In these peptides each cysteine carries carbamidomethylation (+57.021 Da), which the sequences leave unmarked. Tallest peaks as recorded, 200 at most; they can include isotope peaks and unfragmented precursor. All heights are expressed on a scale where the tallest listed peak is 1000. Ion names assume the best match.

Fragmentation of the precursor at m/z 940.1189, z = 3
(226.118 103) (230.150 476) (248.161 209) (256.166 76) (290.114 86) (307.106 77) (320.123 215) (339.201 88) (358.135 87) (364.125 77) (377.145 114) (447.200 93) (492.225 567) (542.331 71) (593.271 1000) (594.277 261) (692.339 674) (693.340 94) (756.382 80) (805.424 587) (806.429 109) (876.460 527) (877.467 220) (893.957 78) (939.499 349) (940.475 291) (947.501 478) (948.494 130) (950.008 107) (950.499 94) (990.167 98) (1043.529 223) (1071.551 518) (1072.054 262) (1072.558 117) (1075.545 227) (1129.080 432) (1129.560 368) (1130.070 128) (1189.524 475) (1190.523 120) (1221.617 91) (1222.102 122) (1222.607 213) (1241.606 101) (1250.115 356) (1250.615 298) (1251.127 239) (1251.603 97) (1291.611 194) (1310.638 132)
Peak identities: y2 +CQ = 307.106, y3 +G = 364.125, y4 +K = 492.225, y5 +T = 593.271, y6 +V = 692.339, y7 +L = 805.424, y8 +A = 876.460, y9 +A = 947.501, y11 +GA = 1075.545, y18++ = 950.008, y21++ +GGE = 1071.551, y22++ +D = 1129.080, y24++ +GQ = 1221.617, y25++ +G = 1250.115, b3 +DGF = 320.123, b4 +G = 377.145, b12 = 1189.524, y25-NH3++ = 1241.606, internal-TK = 230.150, internal-AAL = 256.166, internal-PLQ = 339.201, internal-GGQD = 358.135, internal-TKGC = 447.200, y5 13C = 594.277, y6 13C = 693.340, y7 13C = 806.429, y8 13C = 877.467, y21++ 13C = 1072.054, y21++ 13C2 = 1072.558, b12 13C = 1190.523, y25++ 13C = 1250.615, y25++ 13C2 = 1251.127
Call: DGFGGQDGGELRPLQSEGAAALVTKGCQ - near certain, 99%
Modified residues: only the fixed ones; Theoretical neutral mass: 2817.3352 Da; Precursor error: -0.1 ppm; Cleavages seen: 15 of 27; Protein match: Prolyl hydroxylase EGLN2 (EGLN2, Q96KS0); Residues: 78-105; Termini: one end was not made by the enzyme; Residues the ladder does not order: D1-F3, G5-Q6, G8-E10, L11-R12, P13-E17, G18-A19, C27-Q28

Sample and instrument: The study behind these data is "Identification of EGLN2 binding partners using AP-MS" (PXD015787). Organism: Homo sapiens. GST pull-down from cell lysates; proteins reduced, alkylated and trypsin-digested overnight; peptides desalted and analysed by nanoLC-MS/MS on Easy nLC 1000 coupled to Q Exactive HF. Recorded for this sample: material: cell lysate GST pull-down; extract: GST affinity purification, tryptic peptides. The digesting enzyme was trypsin. Fragmentation used: HCD.